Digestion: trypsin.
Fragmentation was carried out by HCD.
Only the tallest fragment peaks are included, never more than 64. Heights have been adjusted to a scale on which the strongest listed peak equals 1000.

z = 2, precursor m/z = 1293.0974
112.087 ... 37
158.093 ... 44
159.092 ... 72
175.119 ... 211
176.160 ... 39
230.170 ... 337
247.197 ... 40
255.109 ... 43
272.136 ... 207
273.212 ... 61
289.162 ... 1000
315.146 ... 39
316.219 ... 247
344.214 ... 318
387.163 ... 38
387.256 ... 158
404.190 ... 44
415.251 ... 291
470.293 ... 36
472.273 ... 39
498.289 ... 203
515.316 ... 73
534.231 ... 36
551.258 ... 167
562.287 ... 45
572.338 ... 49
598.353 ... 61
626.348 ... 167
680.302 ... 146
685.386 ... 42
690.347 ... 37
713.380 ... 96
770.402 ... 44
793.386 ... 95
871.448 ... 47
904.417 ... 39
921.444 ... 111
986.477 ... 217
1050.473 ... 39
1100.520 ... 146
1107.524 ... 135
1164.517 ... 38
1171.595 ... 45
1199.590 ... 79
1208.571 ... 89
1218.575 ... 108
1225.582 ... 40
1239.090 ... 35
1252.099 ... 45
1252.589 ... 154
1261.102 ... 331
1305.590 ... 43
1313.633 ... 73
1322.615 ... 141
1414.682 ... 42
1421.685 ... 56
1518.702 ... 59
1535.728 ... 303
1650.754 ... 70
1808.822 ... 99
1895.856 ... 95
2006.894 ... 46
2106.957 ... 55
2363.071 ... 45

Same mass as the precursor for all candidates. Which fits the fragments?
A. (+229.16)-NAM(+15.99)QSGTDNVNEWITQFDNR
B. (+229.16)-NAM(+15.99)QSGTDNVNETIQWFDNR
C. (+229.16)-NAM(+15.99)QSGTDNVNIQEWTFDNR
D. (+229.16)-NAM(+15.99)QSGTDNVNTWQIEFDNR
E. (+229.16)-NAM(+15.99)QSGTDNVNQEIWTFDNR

Candidate D: (+229.16)-NAM(+15.99)QSGTDNVNTWQIEFDNR.

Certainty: 99%
Matched peaks: 289.162 = y2; 230.170 = tag ion; 1261.102 = precursor-CH4SO++; 344.214 = b1; 1535.728 = y12; 415.251 = b2; 316.219 = a1; 986.477 = b8-CH4SO; 175.119 = y1; 272.136 = y2-NH3; 498.289 = b3-CH4SO; 551.258 = y4; 626.348 = b4-CH4SO; 387.256 = a2; 680.302 = y5; 1100.520 = b9-CH4SO; 1322.615 = y10; 1107.524 = y8; 921.444 = y7; 1808.822 = y15; 713.380 = b5-CH4SO; 1895.856 = y16; 793.386 = y6; 1208.571 = y9; 1199.590 = b10-CH4SO; 1313.633 = b11-CH4SO; 159.092 = imm. W; 1650.754 = y13; 1518.702 = y12-NH3; 1421.685 = y11; 2106.957 = y18-CH4SO; 871.448 = b7-CH4SO; 2006.894 = y17-NH3; 562.287 = b3; 770.402 = b6-CH4SO; 404.190 = y3; 158.093 = y1-NH3; 1305.590 = y10-NH3; 1414.682 = b12-CH4SO; 904.417 = y7-NH3; 1050.473 = b8; 315.146 = internal WQ; 387.163 = y3-NH3; 1164.517 = b9; 690.347 = b4; 112.087 = imm. R-NH3; 534.231 = y4-NH3